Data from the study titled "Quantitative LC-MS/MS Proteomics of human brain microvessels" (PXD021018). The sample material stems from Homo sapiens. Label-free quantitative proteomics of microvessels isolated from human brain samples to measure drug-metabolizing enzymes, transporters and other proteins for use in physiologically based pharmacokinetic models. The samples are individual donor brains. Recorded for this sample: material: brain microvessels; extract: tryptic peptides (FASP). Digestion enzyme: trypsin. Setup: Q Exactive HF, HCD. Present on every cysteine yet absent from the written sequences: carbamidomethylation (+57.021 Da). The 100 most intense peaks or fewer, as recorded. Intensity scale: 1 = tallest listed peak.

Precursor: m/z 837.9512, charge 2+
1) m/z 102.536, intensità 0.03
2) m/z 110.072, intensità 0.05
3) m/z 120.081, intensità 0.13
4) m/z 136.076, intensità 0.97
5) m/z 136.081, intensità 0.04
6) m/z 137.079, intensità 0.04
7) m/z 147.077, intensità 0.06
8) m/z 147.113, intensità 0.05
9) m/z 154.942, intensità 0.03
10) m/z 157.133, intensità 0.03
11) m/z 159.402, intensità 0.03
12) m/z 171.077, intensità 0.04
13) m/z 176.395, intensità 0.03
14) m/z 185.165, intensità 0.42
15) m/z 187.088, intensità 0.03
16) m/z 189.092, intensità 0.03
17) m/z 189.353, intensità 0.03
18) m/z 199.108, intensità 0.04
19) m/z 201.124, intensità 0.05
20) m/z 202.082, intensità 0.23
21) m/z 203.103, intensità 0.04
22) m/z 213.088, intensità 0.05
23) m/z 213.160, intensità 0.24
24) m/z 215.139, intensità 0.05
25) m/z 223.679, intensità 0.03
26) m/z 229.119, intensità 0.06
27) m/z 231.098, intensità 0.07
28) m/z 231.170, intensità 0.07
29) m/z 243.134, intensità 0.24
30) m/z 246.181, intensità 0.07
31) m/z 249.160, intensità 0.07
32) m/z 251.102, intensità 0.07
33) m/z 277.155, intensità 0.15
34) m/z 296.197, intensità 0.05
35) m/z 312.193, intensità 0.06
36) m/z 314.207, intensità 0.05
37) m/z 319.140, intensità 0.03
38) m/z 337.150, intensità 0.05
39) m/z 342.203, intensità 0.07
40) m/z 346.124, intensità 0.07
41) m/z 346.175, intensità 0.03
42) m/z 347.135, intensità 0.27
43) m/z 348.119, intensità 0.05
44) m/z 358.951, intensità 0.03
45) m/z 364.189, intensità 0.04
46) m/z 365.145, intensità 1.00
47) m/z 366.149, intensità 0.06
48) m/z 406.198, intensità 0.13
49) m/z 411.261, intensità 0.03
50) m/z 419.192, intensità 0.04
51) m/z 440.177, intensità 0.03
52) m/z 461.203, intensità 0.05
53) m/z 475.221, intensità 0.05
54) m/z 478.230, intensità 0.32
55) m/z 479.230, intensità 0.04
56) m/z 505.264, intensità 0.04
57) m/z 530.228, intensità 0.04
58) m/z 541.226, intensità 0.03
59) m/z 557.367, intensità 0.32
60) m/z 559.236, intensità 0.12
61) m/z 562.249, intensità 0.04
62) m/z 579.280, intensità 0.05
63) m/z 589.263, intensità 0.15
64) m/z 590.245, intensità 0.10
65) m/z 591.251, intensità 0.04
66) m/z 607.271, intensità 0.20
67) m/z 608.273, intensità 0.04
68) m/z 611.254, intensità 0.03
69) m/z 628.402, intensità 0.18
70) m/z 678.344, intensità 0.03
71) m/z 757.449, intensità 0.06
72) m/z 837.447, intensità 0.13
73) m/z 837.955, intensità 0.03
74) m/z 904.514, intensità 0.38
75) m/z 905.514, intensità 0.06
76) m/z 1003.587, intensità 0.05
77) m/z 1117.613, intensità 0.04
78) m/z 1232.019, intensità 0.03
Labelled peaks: immonium F (120.081), y1 (147.113), a2 (185.165), b2 (213.160), y2 (246.181), b3-H2O (296.197), int. PTI (312.193), b3 (314.207), int. TED (346.124), int. PTIV (411.261), y5 (557.367), y6 (628.402), y7 (757.449), precursor 2+ (837.955), y8 (904.514), y8 M+1 (905.514), y9 (1003.587)
Best candidate: LVTEDNVFEAPTIVK - 0.99
PTMs: none
Elemental formula: C76H123N17O25
Monoisotopic mass: 1673.8876 Da
Error: +0.1 ppm
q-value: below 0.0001
Source protein: CD166 antigen (ALCAM, Q13740)
Taxon: Homo sapiens
Observed mass: 1673.888 Da
Peptide ends: one end was not made by the enzyme